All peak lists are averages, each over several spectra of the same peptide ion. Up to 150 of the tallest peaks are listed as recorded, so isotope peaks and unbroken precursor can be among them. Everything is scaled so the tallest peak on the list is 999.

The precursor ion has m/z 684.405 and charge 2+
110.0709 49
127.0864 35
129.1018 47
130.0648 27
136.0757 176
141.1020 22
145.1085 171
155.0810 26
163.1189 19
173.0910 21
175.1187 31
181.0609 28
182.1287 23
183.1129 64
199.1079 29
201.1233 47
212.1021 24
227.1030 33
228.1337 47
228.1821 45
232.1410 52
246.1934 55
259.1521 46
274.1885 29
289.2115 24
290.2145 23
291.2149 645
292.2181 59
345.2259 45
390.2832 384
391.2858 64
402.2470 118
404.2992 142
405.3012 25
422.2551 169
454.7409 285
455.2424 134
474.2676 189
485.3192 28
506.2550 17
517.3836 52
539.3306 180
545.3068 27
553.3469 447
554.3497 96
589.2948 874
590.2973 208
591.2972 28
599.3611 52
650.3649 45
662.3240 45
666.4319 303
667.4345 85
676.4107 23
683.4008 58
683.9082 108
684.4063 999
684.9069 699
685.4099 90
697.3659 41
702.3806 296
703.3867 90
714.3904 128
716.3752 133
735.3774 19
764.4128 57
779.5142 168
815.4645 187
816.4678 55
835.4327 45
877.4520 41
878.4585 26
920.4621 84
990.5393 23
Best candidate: [iTRAQ4plex]-SLEDILYVK[iTRAQ4plex]
How sure: 0.99
Modified residues: an iTRAQ 4-plex tag on the N-terminus and an iTRAQ 4-plex tag on K9
Chemical formula: C58[13C]6H106N12[15N]2O18
Calculated mass: 1366.7952 Da
Intensity explained: 69%
Backbone bonds with an ion: 8 of 8
Assignments: 291.2149 -> y1, 390.2832 -> y2, 553.3469 -> y3, 666.4319 -> y4, 779.5142 -> y5, 232.1410 -> b1, 345.2259 -> b2, 474.2676 -> b3, 589.2948 -> b4, 702.3806 -> b5, 815.4645 -> b6, 274.1885 -> y1-NH3, 684.4063 -> precursor++, 136.0757 -> imm Y, 145.1085 -> cleaved tag, 292.2181 -> y1 isotope, 391.2858 -> y2 isotope, 554.3497 -> y3 isotope, 590.2973 -> b4 isotope, 591.2972 -> b4 2nd isotope, 667.4345 -> y4 isotope, 684.9069 -> precursor++ isotope, 685.4099 -> precursor++ 2nd isotope, 703.3867 -> b5 isotope, 816.4678 -> b6 isotope

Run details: Sample organism: Plasmodium falciparum. Fragmentation = HCD.